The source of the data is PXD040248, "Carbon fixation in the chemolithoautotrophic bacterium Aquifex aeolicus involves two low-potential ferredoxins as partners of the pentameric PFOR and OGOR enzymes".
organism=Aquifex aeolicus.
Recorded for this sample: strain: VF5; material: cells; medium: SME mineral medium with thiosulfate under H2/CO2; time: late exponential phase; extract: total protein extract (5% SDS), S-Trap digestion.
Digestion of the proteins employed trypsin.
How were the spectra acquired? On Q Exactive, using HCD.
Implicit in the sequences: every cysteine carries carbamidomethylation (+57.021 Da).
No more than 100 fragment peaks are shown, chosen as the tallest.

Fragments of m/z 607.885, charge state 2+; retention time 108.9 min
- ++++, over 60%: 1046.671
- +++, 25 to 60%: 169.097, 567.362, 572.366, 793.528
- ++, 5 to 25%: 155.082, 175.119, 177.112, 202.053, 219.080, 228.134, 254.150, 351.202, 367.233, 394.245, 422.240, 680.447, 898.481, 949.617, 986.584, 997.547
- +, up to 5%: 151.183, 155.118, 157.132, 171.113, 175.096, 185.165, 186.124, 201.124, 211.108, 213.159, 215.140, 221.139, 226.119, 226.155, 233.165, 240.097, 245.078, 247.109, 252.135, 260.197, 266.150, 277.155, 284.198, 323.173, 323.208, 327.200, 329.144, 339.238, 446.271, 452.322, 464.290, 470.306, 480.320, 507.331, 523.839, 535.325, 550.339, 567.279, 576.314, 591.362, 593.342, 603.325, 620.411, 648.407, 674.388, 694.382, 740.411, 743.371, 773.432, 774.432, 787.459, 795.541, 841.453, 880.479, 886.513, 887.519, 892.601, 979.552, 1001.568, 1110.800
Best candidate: APPGVILPPVVR
Probability correct: 99%
Mods: none; Elemental formula: C58H99N15O13; Calculated mass: 1213.7547 Da; Backbone bonds with an ion: 9 of 11; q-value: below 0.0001; Source protein: Cation efflux system (AcrB/AcrD/AcrF family) (acrD1, O66916); Location: 123-134; Residues whose order the peaks leave open: P9-V11
Fragment matches: 155.08 -> PG internal; 169.10 -> b2; 175.12 -> y1; 185.17 -> VI-CO internal; 213.16 -> VI internal; 252.14 -> PPG internal; 254.15 -> PGV internal; 266.15 -> b3; 323.17 -> b4; 351.20 -> PPGV internal; 367.23 -> PGVI internal; 394.25 -> a5; 422.24 -> b5; 464.29 -> PPGVI internal; 470.31 -> y4; 480.32 -> PGVIL internal; 507.33 -> a6; 523.84 -> y10 2+; 535.33 -> b6; 550.34 -> y5-NH3; 567.36 -> y5; 572.37 -> y11 2+; 620.41 -> a7; 648.41 -> b7; 680.45 -> y6; 793.53 -> y7; 892.60 -> y8; 949.62 -> y9; 1046.67 -> y10